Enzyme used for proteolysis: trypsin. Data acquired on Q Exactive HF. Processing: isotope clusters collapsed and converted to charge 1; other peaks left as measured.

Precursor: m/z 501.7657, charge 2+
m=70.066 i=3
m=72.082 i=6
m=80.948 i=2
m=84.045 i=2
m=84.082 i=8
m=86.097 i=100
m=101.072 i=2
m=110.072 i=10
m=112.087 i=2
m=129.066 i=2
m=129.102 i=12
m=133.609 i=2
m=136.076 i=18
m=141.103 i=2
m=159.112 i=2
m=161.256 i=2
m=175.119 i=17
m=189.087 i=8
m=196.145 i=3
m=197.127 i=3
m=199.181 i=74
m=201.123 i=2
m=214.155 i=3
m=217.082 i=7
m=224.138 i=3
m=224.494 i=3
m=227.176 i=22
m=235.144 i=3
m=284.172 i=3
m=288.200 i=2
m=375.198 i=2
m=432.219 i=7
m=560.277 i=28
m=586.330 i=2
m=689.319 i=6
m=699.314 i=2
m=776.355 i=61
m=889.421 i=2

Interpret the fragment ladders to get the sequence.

The uncharged mass of the precursor at m/z 501.7657 (2+) is 1001.517 Da.

y-ion series, C-terminus onward, starting at 19.018 (water plus a proton):
y1 175.119: +156.101 = R
y3 375.198: +200.079 = maybe A + E; order not shown
y4 432.219: +57.021 = G
y 560.277: +128.058 = maybe Q, or A + G; order not shown
y 689.319: +129.042 = E
y 776.355: +87.036 = S
From the end of the y ladder to the whole peptide (MH+): 226.17 = a gap consistent with L/I + L/I

Together the steps give <226.17>SE<128.058>G<200.079>R, with each open stretch written as its mass.

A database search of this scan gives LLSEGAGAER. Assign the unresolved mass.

The gap of 226.17 is LL, calculated 226.168.
The gap of 128.058 is GA, calculated 128.059.
The gap of 200.079 is AE, calculated 200.080.
Calculated mass 1001.514 Da; observed 1001.517 Da.

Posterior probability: 99%
Ion assignments: 84.05 imm E-H2O, 86.10 imm L/I, 101.07 internal GA-CO, 112.09 imm R-NH3, 129.07 internal GA, 175.12 y1, 189.09 internal SE-CO, 199.18 a2, 201.12 internal LS, 217.08 internal SE, 227.18 b2, 375.20 y3, 432.22 y4, 560.28 y6, 689.32 y7, 776.36 y8